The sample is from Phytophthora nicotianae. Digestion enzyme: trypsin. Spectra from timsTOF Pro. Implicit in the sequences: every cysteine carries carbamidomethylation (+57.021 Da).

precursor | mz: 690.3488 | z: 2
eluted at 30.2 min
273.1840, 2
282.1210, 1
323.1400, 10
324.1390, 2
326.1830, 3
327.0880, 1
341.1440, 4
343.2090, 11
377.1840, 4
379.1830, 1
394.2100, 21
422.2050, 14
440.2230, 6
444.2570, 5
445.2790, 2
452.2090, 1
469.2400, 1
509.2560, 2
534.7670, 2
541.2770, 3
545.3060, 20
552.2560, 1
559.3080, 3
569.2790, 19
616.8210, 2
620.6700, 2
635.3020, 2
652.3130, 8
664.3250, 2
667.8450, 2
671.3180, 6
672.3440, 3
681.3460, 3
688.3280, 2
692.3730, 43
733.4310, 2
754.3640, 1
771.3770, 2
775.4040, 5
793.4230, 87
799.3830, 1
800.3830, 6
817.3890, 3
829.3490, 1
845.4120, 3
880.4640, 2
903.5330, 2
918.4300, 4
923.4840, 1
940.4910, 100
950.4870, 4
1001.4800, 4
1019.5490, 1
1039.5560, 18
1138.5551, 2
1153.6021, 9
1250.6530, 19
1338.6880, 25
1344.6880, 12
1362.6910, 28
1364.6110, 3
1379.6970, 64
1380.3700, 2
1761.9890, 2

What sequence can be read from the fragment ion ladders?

The neutral mass is 1378.683 Da for the 2+ precursor at m/z 690.3488.

From the C-terminus, the y series, with water plus one proton (19.018) as its origin:
y 343.2090: +324.1912 = residues left unassigned
y 444.2570: +101.0480 = T
y 545.3060: +101.0490 = T
y 692.3730: +147.0670 = F
y 793.4230: +101.0500 = T
y 940.4910: +147.0680 = F
y 1039.5560: +99.0650 = V
y 1153.6021: +114.0461 = N
y 1250.6530: +97.0509 = P
End of the y ladder to MH+: 129.04 = E

Take a proton (1.007) as the start and read the b series from the N-terminus:
b 341.1440: +340.1367 = residues left unassigned
b 688.3280: +347.1840 = residues left unassigned

What the steps support is EPNVFTFTT(324.1912 Da); they leave the rest open.

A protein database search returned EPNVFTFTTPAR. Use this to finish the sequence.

PAR accounts for the 324.1912 gap (calc. 324.191).
Its calculated mass is 1378.688 Da, and the precursor gives 1378.683.

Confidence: confident, 99%
Fragment annotation:
326.1830,y3-NH3
341.1440,b3
343.2090,y3
422.2050,b4-H2O
444.2570,y4
545.3060,y5
569.2790,b5-H2O
616.8210,y11-H2O++
681.3460,precursor-H2O++
688.3280,b6
692.3730,y6
775.4040,y7-H2O
793.4230,y7
817.3890,b7-H2O
918.4300,b8-H2O
940.4910,y8
1039.5560,y9
1153.6021,y10
1250.6530,y11
1379.6970,precursor